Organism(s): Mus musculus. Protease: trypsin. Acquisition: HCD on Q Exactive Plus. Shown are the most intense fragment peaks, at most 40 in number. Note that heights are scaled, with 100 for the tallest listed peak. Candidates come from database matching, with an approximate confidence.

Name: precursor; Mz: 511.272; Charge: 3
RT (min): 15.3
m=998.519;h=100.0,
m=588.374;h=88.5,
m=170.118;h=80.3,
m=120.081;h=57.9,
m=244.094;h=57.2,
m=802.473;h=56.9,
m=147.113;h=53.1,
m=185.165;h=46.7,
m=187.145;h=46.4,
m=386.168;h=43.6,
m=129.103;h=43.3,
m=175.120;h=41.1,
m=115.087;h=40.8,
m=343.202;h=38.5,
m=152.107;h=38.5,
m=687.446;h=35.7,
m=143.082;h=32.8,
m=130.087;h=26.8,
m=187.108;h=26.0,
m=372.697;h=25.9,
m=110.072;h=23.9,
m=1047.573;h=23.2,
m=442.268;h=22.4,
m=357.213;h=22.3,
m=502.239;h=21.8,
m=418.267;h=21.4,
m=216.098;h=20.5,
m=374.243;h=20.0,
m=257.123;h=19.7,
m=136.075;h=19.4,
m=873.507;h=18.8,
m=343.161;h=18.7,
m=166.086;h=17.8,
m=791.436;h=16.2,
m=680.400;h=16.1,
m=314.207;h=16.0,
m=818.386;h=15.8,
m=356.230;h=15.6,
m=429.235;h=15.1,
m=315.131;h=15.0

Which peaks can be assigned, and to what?
y1+ +K at 147.113 | y3+ +QV at 374.243 | y4+ +K[+86.0368] at 588.374 | y5+ +V at 687.446 | y6+ +D at 802.473 | y7+ +A at 873.507 | y9+ +SS at 1047.573 | b2+ +AA at 143.082 | b3+ +N at 257.123 | b4+ +E at 386.168 | y1-H2O+ at 129.103 | y1-NH3+ at 130.087 | y3-H2O+ at 356.230 | y3-NH3+ at 357.213 | a2+ at 115.087 | int ANE at 315.131 | int NEV at 343.161 | int DVK[+86.0368] at 429.235 | int VK[+86.0368]Q at 442.268

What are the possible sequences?
AANEVSSADVK[+86.0368]QVK
Match probability: 90%
Competing matches: none close

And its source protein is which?
Limbic system-associated membrane protein (Lsamp, Q8BLK3), residues 199 to 212.